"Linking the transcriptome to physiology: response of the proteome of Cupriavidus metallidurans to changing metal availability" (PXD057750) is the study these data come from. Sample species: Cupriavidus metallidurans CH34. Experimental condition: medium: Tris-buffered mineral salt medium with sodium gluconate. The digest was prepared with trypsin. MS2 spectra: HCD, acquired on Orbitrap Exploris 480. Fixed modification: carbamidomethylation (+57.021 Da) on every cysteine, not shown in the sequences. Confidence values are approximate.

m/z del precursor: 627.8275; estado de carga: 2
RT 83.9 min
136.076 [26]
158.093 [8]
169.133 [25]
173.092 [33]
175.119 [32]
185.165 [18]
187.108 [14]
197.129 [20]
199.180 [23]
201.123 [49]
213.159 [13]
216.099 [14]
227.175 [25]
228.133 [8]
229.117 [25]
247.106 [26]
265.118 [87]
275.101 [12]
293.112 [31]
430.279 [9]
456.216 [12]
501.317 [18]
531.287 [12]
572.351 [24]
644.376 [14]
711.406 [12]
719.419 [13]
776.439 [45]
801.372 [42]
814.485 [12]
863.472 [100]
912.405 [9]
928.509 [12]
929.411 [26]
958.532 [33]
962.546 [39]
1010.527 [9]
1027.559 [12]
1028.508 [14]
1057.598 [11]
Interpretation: EYVSGFAALAAR
Posterior probability: 99%
Mods: none; Theoretical neutral mass: 1253.6404 Da; Mass error: +0.0 ppm; Protein match: Thioredoxin domain-containing protein (Rmet_3568, Q1LHD6); Species: Cupriavidus metallidurans; Precursor neutral mass: 1253.640 Da
Identified fragments:
175.119: y1
430.279: y4
501.317: y5
572.351: y6
719.419: y7
776.439: y8
863.472: y9
962.546: y10
293.112: b2
158.093: y1-NH3
275.101: b2-H2O
265.118: a2
187.108: int VS
136.076: immonium Y